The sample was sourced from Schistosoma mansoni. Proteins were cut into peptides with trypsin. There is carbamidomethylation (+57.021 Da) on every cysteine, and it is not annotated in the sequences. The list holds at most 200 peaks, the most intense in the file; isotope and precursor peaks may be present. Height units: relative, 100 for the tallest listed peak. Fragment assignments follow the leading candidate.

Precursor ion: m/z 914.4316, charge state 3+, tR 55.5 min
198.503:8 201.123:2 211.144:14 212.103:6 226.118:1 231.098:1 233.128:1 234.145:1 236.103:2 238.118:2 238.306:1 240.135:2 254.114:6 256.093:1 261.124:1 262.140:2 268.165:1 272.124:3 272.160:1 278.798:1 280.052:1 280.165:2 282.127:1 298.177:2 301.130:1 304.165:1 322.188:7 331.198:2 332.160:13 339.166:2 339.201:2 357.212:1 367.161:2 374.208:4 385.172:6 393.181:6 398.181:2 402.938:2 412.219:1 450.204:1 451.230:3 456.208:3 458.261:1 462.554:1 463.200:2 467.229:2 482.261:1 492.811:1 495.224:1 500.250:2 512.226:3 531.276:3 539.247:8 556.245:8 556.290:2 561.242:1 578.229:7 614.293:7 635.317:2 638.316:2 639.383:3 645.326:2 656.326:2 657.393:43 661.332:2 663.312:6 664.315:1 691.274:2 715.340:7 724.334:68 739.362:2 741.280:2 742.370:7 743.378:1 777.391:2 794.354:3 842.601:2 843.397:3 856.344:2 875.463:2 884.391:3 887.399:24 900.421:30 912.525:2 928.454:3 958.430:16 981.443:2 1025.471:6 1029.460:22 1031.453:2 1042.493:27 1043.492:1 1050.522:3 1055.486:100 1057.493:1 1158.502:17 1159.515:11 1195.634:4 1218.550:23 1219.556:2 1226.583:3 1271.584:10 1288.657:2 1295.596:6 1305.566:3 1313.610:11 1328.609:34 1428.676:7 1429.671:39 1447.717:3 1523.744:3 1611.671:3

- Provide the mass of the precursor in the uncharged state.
  Multiplying (m/z − 1.00728) by 3 gives a neutral mass of 2740.273 Da.

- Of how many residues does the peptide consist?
  Number of residues: 24.

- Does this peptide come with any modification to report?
  Modifications to report: none.

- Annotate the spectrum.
  y2: 262.14
y3: 393.18
y4: 556.25
y6: 724.33
y7: 887.40
y8: 958.43
y9: 1055.49
y10: 1218.55
y12: 1428.68
y18(2+): 1057.49
b3: 357.21
b5: 531.28
b7: 742.37
b8: 928.45
b9: 1042.49
b11: 1226.58
b12: 1313.61
b14: 1523.74
b2-NH3: 211.14
b3-H2O: 339.20
b8-NH3(2+): 456.21
b9-NH3: 1025.47
b12-H2O: 1295.60
int PN: 212.10
int YP-CO: 233.13
int SSP-H2O: 254.11
int YP: 261.12
int SSP: 272.12
int SPI-H2O: 280.17
int SPI: 298.18
int NW: 301.13
int YPA: 332.16
int PIY: 374.21
int PNW: 398.18
int PAYM: 463.20
int PSSPI: 482.26
int YPAY: 495.22
int PAYPA: 500.25
int PNWN: 512.23
int PAYMD: 578.23
int PSSPIY: 645.33
int PAYPAY: 663.31
int PAYPAY+i: 664.32
b7+i: 743.38
b9+i: 1043.49
y10+i: 1219.56

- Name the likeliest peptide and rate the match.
    KVESSPNWNPSSPIYPAYPAYMDK	99%
Probably co-isolated: KATGSLVPGTEATVTGIEEGQTYEFR, charge 3, m/z 914.46; its peaks: y2 322.19, y3 451.23, y4 614.29, b7 657.39, y5 715.34, y6 843.40, y7 900.42, y8 1029.46, y9 1158.50, y10 1271.58, y11 1328.61